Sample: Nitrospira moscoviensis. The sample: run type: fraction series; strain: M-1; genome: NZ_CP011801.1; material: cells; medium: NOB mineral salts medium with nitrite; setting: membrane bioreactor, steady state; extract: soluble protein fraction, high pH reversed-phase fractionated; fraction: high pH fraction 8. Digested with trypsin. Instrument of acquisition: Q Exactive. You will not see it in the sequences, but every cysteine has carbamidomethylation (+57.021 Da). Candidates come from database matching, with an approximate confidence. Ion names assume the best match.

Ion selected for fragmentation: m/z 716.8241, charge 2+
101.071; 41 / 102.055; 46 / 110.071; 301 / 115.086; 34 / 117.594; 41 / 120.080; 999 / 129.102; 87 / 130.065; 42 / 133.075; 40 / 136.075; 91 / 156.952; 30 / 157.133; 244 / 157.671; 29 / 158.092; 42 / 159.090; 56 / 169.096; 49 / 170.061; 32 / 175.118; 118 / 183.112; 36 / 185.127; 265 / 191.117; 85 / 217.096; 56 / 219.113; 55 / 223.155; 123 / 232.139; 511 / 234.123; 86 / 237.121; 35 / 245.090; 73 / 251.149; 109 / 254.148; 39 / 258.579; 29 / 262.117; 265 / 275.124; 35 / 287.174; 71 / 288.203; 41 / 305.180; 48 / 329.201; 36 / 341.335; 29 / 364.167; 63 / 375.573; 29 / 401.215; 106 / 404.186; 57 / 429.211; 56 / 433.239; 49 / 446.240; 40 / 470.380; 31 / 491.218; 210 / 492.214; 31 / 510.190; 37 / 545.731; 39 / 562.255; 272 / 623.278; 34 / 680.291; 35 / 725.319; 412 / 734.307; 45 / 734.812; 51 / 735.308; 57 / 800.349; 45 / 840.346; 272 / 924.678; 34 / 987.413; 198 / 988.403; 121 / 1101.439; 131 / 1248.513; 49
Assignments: 120.080 F immonium | 136.075 Y immonium | 157.133 a2 | 158.092 y1-17 | 175.118 y1 | 185.127 b2 | 191.117 int(AF-28) | 219.113 int(AF) | 232.139 y2 | 234.123 int(FN-28) | 262.117 int(FN) | 404.186 y4 | 429.211 b4-17 | 446.240 b4 | 491.218 y5 | 562.255 y6 | 725.319 y7 | 840.346 y8 | 987.413 y9 | 1248.513 y11
Sequences that fit:
1. LAFNFDYASGDGR, probability 0.99
Theoretical neutral mass: 1431.6419 Da
Intensity explained: 63%
Bond coverage: 9 of 12
Protein match: Alginate export domain-containing protein (NITMOv2_4425, A0A0K2GIM6)
Residues: 410-422
Residues the ladder does not order: L1-A2, F3-N4, G10-D11